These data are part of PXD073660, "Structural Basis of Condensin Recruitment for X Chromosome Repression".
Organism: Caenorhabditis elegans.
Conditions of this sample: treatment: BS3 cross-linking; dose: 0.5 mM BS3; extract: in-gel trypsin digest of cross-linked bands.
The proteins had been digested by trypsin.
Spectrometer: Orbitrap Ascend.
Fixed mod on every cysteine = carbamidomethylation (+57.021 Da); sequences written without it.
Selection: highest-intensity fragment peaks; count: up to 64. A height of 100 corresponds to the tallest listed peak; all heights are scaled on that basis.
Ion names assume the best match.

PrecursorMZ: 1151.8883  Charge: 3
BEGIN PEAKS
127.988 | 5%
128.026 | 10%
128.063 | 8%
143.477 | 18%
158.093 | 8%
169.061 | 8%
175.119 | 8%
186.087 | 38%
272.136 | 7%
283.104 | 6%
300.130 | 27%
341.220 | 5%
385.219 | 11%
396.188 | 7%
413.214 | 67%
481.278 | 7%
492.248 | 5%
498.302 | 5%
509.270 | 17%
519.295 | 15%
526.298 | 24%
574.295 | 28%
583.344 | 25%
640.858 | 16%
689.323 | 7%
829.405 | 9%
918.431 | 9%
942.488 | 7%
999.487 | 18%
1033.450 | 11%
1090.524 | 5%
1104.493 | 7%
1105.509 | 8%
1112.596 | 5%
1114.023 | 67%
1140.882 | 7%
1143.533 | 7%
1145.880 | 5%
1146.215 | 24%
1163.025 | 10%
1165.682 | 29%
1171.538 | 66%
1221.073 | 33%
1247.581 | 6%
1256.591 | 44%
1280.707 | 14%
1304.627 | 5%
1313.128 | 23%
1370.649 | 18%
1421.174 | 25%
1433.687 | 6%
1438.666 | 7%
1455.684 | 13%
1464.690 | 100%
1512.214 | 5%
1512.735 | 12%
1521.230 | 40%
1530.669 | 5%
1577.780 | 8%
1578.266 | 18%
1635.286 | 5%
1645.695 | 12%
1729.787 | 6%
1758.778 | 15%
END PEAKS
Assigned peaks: 158.093 = a2 | 169.061 = b2-NH3 | 175.119 = y1 | 186.087 = b2 | 272.136 = a3 | 283.104 = b3-NH3 | 300.130 = b3 | 341.220 = internal NLI | 385.219 = y7-NH3²⁺ | 396.188 = b4-NH3 | 413.214 = b4 | 498.302 = a5 | 509.270 = b5-NH3 | 519.295 = y10²⁺ | 526.298 = b5 | 583.344 = y11²⁺ | 640.858 = y12²⁺ | 829.405 = b8 | 942.488 = b9 | 999.487 = y18²⁺ | 1105.509 = y20-NH3²⁺ | 1112.596 = b11 | 1114.023 = y20²⁺ | 1145.880 = precursor-H2O³⁺ | 1146.215 = precursor-NH3³⁺ | 1163.025 = y21-NH3²⁺ | 1165.682 = y11 | 1171.538 = y21²⁺ | 1221.073 = y22²⁺ | 1247.581 = y23-H2O²⁺ | 1256.591 = y23²⁺ | 1280.707 = y12 | 1304.627 = y24-NH3²⁺ | 1313.128 = y24²⁺ | 1370.649 = y25²⁺ | 1421.174 = y26²⁺ | 1455.684 = y27-H2O²⁺ | 1464.690 = y27²⁺ | 1512.214 = y28-H2O²⁺ | 1521.230 = y28²⁺ | 1577.780 = y29²⁺
Candidate sequences:
* NANLISTDIAVDNDVNMEEDDKPGPSRPATVR (confidence 99%)
Modifications: none; Calculated monoisotopic mass: 3452.6478 Da; Precursor mass error: -1.4 ppm; Share of listed intensity explained: 80%; Backbone bonds with an ion: 16 of 31; Protein match: Condensin complex subunit capg-1 (capg-1, G5EFJ4); Measured neutral mass: 3452.643 Da; Residues whose order the peaks leave open: N1-A2, N13-D14, V15-D20, P23-V31